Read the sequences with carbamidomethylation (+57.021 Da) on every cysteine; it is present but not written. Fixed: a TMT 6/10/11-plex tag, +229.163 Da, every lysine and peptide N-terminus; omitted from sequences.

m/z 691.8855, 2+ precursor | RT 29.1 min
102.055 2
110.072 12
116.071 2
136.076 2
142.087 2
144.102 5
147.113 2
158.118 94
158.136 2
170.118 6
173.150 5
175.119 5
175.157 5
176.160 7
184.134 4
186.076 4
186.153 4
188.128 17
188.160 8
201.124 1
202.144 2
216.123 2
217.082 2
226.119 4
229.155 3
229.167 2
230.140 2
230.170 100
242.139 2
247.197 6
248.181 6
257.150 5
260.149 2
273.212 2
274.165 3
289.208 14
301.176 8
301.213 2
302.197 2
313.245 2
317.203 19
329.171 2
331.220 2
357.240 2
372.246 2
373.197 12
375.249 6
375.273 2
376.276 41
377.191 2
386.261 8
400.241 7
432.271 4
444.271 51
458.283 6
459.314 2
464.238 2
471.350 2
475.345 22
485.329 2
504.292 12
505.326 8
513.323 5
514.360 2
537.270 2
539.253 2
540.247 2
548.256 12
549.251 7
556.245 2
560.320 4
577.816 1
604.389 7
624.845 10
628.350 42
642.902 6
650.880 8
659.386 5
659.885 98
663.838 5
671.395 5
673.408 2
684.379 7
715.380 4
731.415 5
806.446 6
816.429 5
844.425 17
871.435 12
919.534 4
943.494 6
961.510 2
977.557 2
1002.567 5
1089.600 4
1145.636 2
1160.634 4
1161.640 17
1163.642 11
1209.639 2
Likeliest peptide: SM[+15.9949]LDSEVK [0.90]
Calculated monoisotopic mass: 1381.7529 Da
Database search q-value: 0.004
Taxon: Mus musculus
Neutral mass: 1381.756 Da
Matched peaks:
E immonium: 102.055
intact tag: 230.170
a1: 289.208
b1: 317.203
y1: 376.276
b2-CH4SO: 400.241
b2: 464.238
y2: 475.345
b3-CH4SO: 513.323
y3: 604.389
b4-CH4SO: 628.350
parent-CH4SO++: 659.885
y4-H2O: 673.408
b5-CH4SO: 715.380
y5: 806.446
b6-CH4SO: 844.425
y6: 919.534
b7-CH4SO: 943.494
y7-CH4SO: 1002.567

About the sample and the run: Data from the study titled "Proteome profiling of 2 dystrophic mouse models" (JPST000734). Derived from Mus musculus. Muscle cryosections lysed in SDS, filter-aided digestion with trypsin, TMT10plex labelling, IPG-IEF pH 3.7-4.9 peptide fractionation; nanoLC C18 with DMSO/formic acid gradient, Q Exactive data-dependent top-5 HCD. Sample details: strain: C57BL/6 background; material: tibialis anterior muscle; health: mixed: healthy and Duchenne muscular dystrophy models; multiplexed genotypes: wild type, mdx, mdx52 (3 mice each); fraction: IEF fraction 41. The sample was digested using trypsin. Instrument = Q Exactive; fragmentation = HCD.